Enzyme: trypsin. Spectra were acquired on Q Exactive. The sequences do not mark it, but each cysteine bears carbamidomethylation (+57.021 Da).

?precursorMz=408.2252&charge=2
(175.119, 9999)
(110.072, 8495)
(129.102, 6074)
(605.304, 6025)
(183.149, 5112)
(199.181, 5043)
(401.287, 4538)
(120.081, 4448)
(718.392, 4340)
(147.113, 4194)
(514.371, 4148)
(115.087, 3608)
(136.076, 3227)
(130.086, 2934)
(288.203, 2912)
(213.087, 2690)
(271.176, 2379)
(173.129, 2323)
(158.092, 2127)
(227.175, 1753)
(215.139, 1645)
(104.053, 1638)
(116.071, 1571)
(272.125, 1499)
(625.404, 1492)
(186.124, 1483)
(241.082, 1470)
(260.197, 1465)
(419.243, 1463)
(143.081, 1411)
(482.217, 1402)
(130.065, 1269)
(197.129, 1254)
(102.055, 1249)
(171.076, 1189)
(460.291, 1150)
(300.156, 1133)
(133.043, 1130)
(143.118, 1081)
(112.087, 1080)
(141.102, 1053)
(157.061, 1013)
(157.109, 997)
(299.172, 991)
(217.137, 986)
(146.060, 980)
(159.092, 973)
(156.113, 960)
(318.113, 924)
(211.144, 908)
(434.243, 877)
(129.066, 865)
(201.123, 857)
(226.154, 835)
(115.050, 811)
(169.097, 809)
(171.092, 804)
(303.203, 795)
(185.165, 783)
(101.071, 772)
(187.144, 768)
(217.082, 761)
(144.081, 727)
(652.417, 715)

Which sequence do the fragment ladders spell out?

Precursor m/z 408.2252, charge 2+, neutral mass 814.436 Da.

y ladder as read from the C-terminus, with water plus a proton (19.018) as the base:
y1 175.119: +156.101 = R
y2 288.203: +113.084 = L/I
y3 419.243: +131.040 = M
y(n) 605.304: +186.061 = a mass that would fit W, or A + D, or E + G
y(n) 718.392: +113.088 = L/I
Final y -> MH+: 97.05 = P

That gives PL[186.061]MLR; these steps do not settle the rest. I and L are not distinguished.

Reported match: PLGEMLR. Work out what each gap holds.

186.061 = GE (calculated 186.064)
Its calculated mass is 814.437 Da, and the precursor gives 814.436.

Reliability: 98%
Annotation:
- 175.12: y1
- 288.20: y2
- 419.24: y3
- 605.30: y5
- 718.39: y6
- 211.14: b2
- 157.11: y1-H2O
- 158.09: y1-NH3
- 271.18: y2-NH3
- 183.15: a2
- 300.16: int. LGE
- 318.11: int. GEM
- 102.06: imm(E)
- 104.05: imm(M)
- 112.09: imm(R-NH3)